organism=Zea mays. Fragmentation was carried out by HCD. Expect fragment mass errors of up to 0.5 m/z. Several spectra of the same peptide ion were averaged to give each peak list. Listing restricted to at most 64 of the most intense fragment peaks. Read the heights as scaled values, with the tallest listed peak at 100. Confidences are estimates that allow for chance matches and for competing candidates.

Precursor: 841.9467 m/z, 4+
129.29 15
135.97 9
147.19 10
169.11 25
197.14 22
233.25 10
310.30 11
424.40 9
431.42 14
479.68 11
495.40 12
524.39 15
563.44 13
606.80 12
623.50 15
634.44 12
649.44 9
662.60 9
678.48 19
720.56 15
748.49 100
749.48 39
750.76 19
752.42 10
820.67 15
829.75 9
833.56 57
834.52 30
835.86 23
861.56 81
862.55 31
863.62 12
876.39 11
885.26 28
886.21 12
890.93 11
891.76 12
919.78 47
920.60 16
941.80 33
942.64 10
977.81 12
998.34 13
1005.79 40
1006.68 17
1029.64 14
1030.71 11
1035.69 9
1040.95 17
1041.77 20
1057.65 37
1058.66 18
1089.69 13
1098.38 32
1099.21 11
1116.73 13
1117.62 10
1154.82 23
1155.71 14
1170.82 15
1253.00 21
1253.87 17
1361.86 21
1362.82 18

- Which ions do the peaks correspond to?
  147.19 y1; 524.39 y4; 623.50 y5; 1035.69 y9; 1361.86 y12; 890.93 y16^2; 919.78 y17^2; 1005.79 y19^2; 1098.38 y21^2; 1154.82 y22^2; 1253.00 y24^2; 835.86 y24^3; 563.44 b5; 634.44 b6; 748.49 b7; 861.56 b8; 431.42 b8^2; 1057.65 b10; 1170.82 b11; 678.48 b13^2; 1029.64 a10; 129.29 a1 or y1-18; 720.56 y6-18 or a7; 135.97 imm. Y; 749.48 b7 13C; 862.55 b8 13C; 1058.66 b10 13C; 1362.82 y12 13C

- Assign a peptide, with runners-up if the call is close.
  RAAYTANIPVINAGDGPGQHPTQALLDVYTIK
How sure: almost certain

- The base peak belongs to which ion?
  mz=748.49; ion=b7; description=the first 7 residues (RAAYTAN), charge 1+

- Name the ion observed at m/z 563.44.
  The m/z 563.44 peak is b5, meaning the first 5 residues (RAAYT), charge 1+.

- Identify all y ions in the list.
  y1, y4, y5, y9, y12, y16, y17, y19, y21, y22 and y24.